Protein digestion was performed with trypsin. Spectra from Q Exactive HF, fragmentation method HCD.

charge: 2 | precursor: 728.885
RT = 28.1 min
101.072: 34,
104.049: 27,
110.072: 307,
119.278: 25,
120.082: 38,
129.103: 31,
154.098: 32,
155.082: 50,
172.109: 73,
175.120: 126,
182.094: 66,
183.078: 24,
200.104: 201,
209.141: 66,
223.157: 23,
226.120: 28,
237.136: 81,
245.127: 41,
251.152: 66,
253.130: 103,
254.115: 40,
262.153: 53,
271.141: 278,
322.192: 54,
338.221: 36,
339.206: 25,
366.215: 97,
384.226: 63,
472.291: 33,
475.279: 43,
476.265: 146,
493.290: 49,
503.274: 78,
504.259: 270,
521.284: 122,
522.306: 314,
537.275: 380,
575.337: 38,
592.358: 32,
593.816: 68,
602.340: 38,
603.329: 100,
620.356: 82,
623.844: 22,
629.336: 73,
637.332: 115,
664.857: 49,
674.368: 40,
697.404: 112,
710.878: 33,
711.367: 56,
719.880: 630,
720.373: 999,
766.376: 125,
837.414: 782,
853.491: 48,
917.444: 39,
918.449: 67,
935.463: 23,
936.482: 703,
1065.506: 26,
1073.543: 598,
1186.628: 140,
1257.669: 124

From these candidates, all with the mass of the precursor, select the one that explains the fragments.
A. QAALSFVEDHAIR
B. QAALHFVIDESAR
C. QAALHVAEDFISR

C, i.e. QAALHVAEDFISR. Matched b and y fragment ions: 11 for A, 13 for B and 20 for C.

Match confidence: 0.99
Fragment ions: 720.373 [p-17^2] | 837.414 [y7] | 936.482 [y8] | 719.880 [p-18^2] | 1073.543 [y9] | 537.275 [y9^2] | 522.306 [y4] | 110.072 [immonium H] | 271.141 [b3] | 504.259 [b5-17] | 200.104 [b2] | 1186.628 [y10] | 175.120 [y1] | 766.376 [y6] | 1257.669 [y11] | 521.284 [b5] | 637.332 [y5] | 253.130 [b3-18] | 603.329 [b6-17] | 366.215 [b4-18] | 620.356 [b6] | 237.136 [int HV] | 503.274 [b5-18] | 629.336 [y11^2] | 172.109 [a2] | 593.816 [y10^2] | 251.152 [int LH] | 182.094 [b2-18] | 209.141 [int HV-28] | 384.226 [b4] | 322.192 [int ALH] | 262.153 [y2] | 664.857 [y12^2] | 493.290 [a5] | 245.127 [y2-17] | 254.115 [b3-17] | 674.368 [b7-17] | 917.444 [b9-18] | 120.082 [immonium F] | 602.340 [b6-18] | 101.072 [a1] | 592.358 [a6] | 1065.506 [b10-17] | 183.078 [b2-17] | 223.157 [int LH-28] | 935.463 [b9]